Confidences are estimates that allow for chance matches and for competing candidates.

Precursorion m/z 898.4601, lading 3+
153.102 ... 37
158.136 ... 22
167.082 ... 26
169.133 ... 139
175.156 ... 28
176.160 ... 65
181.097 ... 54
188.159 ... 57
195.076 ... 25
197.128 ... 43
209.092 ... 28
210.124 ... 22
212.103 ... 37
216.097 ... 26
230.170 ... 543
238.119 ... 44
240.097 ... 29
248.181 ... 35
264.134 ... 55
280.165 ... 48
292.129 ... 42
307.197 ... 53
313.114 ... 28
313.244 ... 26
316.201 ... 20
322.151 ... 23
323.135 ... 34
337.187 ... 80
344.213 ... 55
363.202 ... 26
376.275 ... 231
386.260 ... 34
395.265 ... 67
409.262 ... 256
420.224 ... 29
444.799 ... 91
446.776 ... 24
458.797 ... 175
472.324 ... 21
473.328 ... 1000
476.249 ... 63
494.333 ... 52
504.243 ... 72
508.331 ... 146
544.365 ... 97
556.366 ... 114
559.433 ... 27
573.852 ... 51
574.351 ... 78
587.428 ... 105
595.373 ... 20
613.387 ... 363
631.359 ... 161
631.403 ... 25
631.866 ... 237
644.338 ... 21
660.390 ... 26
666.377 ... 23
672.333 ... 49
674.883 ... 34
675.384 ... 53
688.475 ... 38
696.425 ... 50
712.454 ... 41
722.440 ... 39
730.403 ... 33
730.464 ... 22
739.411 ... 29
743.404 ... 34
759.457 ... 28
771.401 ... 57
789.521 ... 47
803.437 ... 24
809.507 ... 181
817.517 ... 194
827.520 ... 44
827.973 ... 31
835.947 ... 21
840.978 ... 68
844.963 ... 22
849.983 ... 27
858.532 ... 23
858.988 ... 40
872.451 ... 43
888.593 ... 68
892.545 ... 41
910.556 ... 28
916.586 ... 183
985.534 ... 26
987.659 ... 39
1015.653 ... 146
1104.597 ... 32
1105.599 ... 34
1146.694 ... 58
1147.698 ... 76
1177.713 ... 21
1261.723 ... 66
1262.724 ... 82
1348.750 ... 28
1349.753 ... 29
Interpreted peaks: 169.133 is internal PV-CO; 197.128 is internal PV; 230.170 is whole tag; 307.197 is y4-H2O^2; 316.201 is y4^2; 376.275 is y1; 409.262 is b3^2; 458.797 is b4^2; 473.328 is y2; 508.331 is b5^2; 556.366 is y3-H2O; 559.433 is a1; 573.852 is b6^2; 574.351 is b6^2+i; 587.428 is b1; 613.387 is y4-H2O; 631.359 is b7^2; 631.403 is y4; 631.866 is b7^2+i; 688.475 is b2; 712.454 is y5-H2O; 730.464 is y5; 789.521 is a3; 809.507 is y6-H2O; 817.517 is b3; 827.520 is y6; 888.593 is a4; 910.556 is y7-H3PO4; 916.586 is b4; 987.659 is a5; 1015.653 is b5; 1146.694 is b6; 1147.698 is b6+i; 1261.723 is b7; 1262.724 is b7+i
Potential peptides: {"[TMT6plex]-K[TMT6plex]TEVVMN[Deamidated]S[Phospho]QQT[Phospho]PVGTPK[TMT6plex] picked at isotope +1": "80%"}

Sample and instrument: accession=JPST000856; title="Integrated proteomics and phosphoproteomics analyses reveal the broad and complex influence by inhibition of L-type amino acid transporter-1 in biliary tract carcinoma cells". Species sampled: Homo sapiens. Conditions of this sample: strain: KKU-100; material: biliary tract cancer cells; extract: IMAC phosphopeptide enrichment. The peptides result from digestion with trypsin. Instrument = Q Exactive.